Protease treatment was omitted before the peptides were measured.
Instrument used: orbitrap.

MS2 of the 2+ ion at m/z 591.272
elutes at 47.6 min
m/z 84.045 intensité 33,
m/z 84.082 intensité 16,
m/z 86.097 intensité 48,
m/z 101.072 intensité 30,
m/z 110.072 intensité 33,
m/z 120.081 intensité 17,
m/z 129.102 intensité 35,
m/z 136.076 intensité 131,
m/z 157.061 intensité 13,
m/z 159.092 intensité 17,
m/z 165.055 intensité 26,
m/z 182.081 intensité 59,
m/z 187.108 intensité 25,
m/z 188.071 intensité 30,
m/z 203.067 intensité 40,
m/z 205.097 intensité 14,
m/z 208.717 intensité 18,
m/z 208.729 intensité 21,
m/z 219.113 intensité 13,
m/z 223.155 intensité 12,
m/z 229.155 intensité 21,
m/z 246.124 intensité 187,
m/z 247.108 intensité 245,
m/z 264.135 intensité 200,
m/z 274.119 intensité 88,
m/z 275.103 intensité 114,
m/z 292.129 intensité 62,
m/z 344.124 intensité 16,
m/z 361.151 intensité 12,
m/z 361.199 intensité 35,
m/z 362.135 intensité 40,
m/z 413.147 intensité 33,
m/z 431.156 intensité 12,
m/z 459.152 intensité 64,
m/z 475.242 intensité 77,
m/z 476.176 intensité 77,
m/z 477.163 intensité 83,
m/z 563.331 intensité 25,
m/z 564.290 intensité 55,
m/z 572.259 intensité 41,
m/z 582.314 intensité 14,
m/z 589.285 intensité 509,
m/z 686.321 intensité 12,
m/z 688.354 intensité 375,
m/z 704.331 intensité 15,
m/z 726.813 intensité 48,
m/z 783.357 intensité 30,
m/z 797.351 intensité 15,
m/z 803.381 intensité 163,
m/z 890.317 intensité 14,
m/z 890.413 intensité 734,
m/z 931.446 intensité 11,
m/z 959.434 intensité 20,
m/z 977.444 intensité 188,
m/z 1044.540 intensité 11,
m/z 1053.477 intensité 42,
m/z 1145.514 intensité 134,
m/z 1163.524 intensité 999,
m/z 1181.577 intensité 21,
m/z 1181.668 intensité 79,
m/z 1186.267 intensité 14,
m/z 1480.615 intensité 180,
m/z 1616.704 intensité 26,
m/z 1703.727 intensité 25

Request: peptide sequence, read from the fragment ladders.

Precursor m/z = 591.272, charge = 2+, neutral mass = 1180.529 Da.

Reading the y ions from the C-terminus, with water plus a proton (19.018) as the start:
y1 205.097: +186.079 = W
y2 361.199: +156.102 = R
y3 475.242: +114.043 = N
y4 589.285: +114.043 = N
y5 688.354: +99.069 = V
y6 803.381: +115.027 = D
y7 890.413: +87.032 = S
y8 1053.477: +163.064 = Y
MH+ exceeds the last y ion by 128.06, corresponding to Q

b ladder as read from the N-terminus, with a proton (1.007) as the base:
b2 292.129: +291.122 = a gap that may be Q + Y (this step gives no order)
b 977.444: +685.315 = a gap that this step does not resolve
Beyond the last b ion, up to the whole peptide (MH+, less water): 186.08 = W

The assignment is QYSDVNNRW, and calculation gives its mass as 1180.526 Da.

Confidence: 99%
Peak annotations: y7 at 890.413; y4 at 589.285; y5 at 688.354; a2 at 264.135; b8 at 977.444; y6 at 803.381; imm Y at 136.076; b2-NH3 at 275.103; b2-H2O at 274.119; b4-NH3 at 477.163; b4-H2O at 476.176; y3 at 475.242; b2 at 292.129; y8 at 1053.477; y4-NH3 at 572.259; int. SD at 203.067; b3-NH3 at 362.135; y2 at 361.199; imm Q-NH3 at 84.045; a1 at 101.072; b8-H2O at 959.434; imm W at 159.092; y1 at 205.097; b3-H2O at 361.151